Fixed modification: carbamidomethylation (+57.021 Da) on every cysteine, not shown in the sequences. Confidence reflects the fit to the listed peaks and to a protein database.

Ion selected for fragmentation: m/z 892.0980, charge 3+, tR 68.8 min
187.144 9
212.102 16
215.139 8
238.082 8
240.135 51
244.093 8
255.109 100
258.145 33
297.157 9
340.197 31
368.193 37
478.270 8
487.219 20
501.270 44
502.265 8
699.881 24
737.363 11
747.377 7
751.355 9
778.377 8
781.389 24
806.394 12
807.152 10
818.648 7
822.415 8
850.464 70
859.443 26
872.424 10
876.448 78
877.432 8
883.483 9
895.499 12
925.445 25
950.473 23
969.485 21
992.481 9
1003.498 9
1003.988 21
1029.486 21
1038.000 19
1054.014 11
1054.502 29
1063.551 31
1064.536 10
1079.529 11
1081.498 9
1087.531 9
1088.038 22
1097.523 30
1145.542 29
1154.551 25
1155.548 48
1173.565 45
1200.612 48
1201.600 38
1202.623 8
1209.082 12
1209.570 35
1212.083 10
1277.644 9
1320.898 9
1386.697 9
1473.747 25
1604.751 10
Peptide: (+42.01)-PNLNSTGVNMMSSVHLQQNNYGVK
Probability correct: 90%
Precursor error: +3.1 ppm | Explained intensity: 26% | Cleavages seen: 11 of 23 | Source protein: Activity-dependent neuroprotector homeobox protein (ADNP, Q9H2P0) | Protein positions: 312-335 | Neutral mass: 2673.272 Da | Order not shown by the fragments: P1-L3, G7-V8, N9-M11, S13-V14, Q18-K24
Annotated peaks:
187.144 9 ?
212.102 16 ?
215.139 8 ?
238.082 8 ?
240.135 51 int TGV-H2O
244.093 8 ?
255.109 100 ?
258.145 33 int TGV
297.157 9 ?
340.197 31 ?
368.193 37 ?
478.270 8 ?
487.219 20 ?
501.270 44 ?
502.265 8 ?
699.881 24 ?
737.363 11 y(13)++
747.377 7 ?
751.355 9 ?
778.377 8 ?
781.389 24 ?
806.394 12 ?
807.152 10 ?
818.648 7 ?
822.415 8 y(7)
850.464 70 ?
859.443 26 ?
872.424 10 ?
876.448 78 ?
877.432 8 ?
883.483 9 ?
895.499 12 ?
925.445 25 y(16)++
950.473 23 y(8)
969.485 21 ?
992.481 9 ?
1003.498 9 y(18)++
1003.988 21 ?
1029.486 21 ?
1038.000 19 ?
1054.014 11 y(19)++
1054.502 29 ?
1063.551 31 y(9)
1064.536 10 ?
1079.529 11 ?
1081.498 9 ?
1087.531 9 ?
1088.038 22 ?
1097.523 30 y(20)++
1145.542 29 y(21)-H2O++
1154.551 25 y(21)++
1155.548 48 ?
1173.565 45 ?
1200.612 48 y(10)
1201.600 38 ?
1202.623 8 ?
1209.082 12 ?
1209.570 35 ?
1212.083 10 ?
1277.644 9 ?
1320.898 9 ?
1386.697 9 y(12)
1473.747 25 y(13)
1604.751 10 ?

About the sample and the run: The sample material stems from Homo sapiens. Sample conditions: strain: U2OS; treatment: hydroxyurea; time: 24 h; extract: His10-SUMO-2 conjugate purification (denaturing). The digestion used trypsin. Ions fragmented via HCD.